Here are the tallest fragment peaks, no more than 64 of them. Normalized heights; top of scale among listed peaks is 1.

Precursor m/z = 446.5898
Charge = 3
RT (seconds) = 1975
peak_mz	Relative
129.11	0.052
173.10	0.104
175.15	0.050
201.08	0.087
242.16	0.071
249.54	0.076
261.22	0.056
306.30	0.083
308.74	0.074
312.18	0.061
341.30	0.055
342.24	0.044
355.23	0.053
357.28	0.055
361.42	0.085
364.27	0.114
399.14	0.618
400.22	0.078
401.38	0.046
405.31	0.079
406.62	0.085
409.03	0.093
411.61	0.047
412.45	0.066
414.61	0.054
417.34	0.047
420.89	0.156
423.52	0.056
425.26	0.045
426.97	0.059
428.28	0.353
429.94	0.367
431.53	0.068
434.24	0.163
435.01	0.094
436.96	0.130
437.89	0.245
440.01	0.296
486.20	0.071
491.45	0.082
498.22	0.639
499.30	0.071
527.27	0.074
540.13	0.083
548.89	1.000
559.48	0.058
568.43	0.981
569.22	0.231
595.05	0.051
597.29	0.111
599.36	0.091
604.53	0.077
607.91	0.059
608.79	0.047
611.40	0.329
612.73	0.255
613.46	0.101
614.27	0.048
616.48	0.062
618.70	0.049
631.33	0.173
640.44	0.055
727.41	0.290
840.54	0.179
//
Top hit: LKDELQIVSHR (prob. 0.99)
PTMs: none; Theoretical neutral mass: 1336.7463 Da; Precursor error: +0.9 ppm; Explained intensity: 47%; Bond coverage: 10 of 10; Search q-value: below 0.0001; Organism: Staphylococcus aureus; Observed mass: 1336.748 Da; Order not shown by the fragments: none
Fragment matches: 175.15 is y1+ | 242.16 is b2+ | 306.30 is y5++ | 312.18 is y2+ | 357.28 is b3+ | 361.42 is y6-H2O++ | 364.27 is b6++ | 399.14 is y3+ | 400.22 is y3+ isotope | 409.03 is y10+++ | 420.89 is b7++ | 426.97 is y7++ | 486.20 is b4+ | 491.45 is y8++ | 498.22 is y4+ | 499.30 is y4+ isotope | 548.89 is y9++ | 599.36 is b5+ | 611.40 is y5+ | 612.73 is y10++ | 727.41 is b6+ | 840.54 is b7+

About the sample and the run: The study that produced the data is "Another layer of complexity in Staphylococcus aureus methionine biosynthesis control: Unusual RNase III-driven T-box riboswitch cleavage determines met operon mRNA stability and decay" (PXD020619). Species sampled: Staphylococcus aureus subsp. aureus str. Newman. Sample conditions: strain: Newman; material: cells; medium: chemically defined medium without methionine; treatment: methionine addition after methionine deprivation; dose: 10 mM methionine; time: 240 min after methionine addition; method: Orbitrap Elite, label-free. Digestion protease: trypsin. Acquired with CID fragmentation. Fragment tolerance: 0.5 m/z.